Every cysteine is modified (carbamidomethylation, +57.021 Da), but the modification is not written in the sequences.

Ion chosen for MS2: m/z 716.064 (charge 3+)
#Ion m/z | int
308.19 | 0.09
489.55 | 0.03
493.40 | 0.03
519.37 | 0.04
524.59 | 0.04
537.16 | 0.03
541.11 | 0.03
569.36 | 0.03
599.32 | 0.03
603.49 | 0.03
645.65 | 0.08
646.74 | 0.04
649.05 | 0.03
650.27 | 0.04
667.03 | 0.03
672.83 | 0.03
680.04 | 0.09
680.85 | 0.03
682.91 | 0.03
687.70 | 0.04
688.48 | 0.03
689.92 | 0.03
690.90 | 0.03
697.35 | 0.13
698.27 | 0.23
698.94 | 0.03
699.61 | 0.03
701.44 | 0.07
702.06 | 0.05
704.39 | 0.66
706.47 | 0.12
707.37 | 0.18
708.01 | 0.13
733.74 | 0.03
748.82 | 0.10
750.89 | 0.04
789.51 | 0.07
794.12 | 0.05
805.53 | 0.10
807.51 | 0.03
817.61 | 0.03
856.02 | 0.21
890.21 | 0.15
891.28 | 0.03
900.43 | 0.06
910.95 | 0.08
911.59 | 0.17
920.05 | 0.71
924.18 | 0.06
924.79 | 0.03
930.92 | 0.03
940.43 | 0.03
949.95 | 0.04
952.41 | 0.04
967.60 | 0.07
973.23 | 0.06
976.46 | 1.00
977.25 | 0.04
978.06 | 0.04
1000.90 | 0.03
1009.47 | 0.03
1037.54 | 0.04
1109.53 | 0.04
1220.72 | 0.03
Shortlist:
* GHIQTLASTGAGKYDLSVVTK (confidence 99%)
Calculated mass: 2145.1430 Da; Explained intensity: 55%; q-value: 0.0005; From protein: OSJNBa0019K04.16 protein (Os04g0574200, A3AWL6); Location: 268-288; Order not fixed by the main ion series: A7-A11, G12-D15, S17-V18, V19-K21
Annotated peaks: 1109.53 [y10], 748.82 [y15^2], 805.53 [y16^2 +L], 856.02 [y17^2 +T], 920.05 [y18^2 +Q], 976.46 [y19^2 +I], 697.35 [y20^3 +H], 308.19 [b3 +GHI], 537.16 [b5 +QT], 650.27 [b6 +L], 1037.54 [b11], 750.89 [b15^2], 807.51 [b16^2 +L], 900.43 [b18^2 +SV], 704.39 [b7-NH3 or y14-H2O^2]

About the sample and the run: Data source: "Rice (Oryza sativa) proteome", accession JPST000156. The sample was prepared from Oryza sativa. Experimental condition: material: undifferentiated cultured cells; extract: tryptic digest; fraction: IEF fraction 5. Peptides were generated by digestion with trypsin. Spectra were acquired on LTQ Orbitrap. Fragment masses are of low resolution, good to about 0.5 m/z.